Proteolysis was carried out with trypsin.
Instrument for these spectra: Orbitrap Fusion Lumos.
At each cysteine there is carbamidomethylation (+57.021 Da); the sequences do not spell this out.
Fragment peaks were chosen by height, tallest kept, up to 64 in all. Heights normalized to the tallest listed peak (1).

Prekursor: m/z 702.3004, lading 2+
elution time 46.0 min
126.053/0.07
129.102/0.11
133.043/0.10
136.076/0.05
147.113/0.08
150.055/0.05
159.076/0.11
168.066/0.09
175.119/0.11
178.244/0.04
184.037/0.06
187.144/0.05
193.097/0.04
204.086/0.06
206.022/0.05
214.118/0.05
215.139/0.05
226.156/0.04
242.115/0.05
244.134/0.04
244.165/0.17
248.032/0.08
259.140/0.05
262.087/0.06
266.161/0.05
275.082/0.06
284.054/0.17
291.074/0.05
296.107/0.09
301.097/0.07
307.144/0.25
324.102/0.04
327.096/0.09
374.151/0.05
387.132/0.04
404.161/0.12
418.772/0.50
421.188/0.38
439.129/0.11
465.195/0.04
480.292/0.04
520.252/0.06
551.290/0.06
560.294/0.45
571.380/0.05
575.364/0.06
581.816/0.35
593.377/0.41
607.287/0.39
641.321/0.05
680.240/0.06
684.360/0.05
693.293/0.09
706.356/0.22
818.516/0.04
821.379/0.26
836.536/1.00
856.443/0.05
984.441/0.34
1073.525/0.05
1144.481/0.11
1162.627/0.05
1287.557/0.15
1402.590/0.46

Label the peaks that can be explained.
{"y1-H2O": 129.102, "imm. C(cam)": 133.043, "imm. Y": 136.076, "y1": 147.113, "b2": 159.076, "b3-H2O": 242.115, "y2": 307.144, "int. VNC": 374.151, "y3-NH3": 404.161, "y3": 421.188, "int. CYD": 439.129, "int. YDVS": 465.195, "y4": 520.252, "y5": 607.287, "b6-H2O": 680.240, "prec-H2O²⁺": 693.293, "y6": 706.356, "y7": 821.379, "y8": 984.441, "y9": 1144.481}

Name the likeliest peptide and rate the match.
TGTCYDVSVNCK 99%

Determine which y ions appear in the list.
y1, y2, y3, y4, y5, y6, y7, y8 and y9.

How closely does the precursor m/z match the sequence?
The computed m/z is 702.3001; the error is therefore +0.4 ppm.